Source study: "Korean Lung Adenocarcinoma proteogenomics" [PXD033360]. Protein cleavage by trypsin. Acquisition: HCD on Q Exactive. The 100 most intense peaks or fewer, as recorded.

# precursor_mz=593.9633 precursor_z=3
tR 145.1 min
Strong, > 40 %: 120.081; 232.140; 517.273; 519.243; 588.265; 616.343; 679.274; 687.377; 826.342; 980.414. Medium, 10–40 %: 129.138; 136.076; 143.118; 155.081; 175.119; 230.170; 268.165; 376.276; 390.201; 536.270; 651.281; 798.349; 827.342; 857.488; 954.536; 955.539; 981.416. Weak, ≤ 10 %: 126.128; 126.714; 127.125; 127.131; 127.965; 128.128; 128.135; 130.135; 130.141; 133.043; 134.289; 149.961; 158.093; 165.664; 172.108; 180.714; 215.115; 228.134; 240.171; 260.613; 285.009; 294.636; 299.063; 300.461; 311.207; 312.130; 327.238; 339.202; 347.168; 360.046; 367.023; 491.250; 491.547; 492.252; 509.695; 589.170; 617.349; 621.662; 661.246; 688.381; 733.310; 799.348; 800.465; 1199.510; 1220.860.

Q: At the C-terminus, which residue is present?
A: R = arginine.

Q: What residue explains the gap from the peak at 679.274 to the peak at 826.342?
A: Gap of 147.068 observed, consistent with residue mass 147.068 for phenylalanine (F).

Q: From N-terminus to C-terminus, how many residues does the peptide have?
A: The peptide is 14 residues long.

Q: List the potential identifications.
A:
1. [+229.1629]-C[+57.0215]EC[+57.0215]FPGLAVGLDGR [99%]

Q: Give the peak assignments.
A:
- 120.08: F immonium
- 126.13: reporter ion
- 127.13: reporter ion
- 127.13: reporter ion
- 128.13: reporter ion
- 128.14: reporter ion
- 129.14: reporter ion
- 130.14: reporter ion
- 130.14: reporter ion
- 133.04: C(cam) immonium
- 155.08: internal-PG
- 158.09: y1-NH3
- 175.12: y1
- 215.12: y2-NH3
- 228.13: internal-AVG
- 230.17: cleaved tag
- 232.14: y2
- 268.17: internal-PGL
- 339.20: internal-PGLA
- 347.17: y3
- 390.20: b1
- 491.25: a2
- 517.27: y5
- 519.24: b2
- 616.34: y6
- 617.35: y6 M+1
- 651.28: a3
- 679.27: b3
- 687.38: y7
- 688.38: y7 M+1
- 798.35: a4
- 799.35: a4 M+1
- 800.47: y8
- 826.34: b4
- 827.34: b4 M+1
- 857.49: y9
- 954.54: y10
- 955.54: y10 M+1
- 980.41: b6
- 981.42: b6 M+1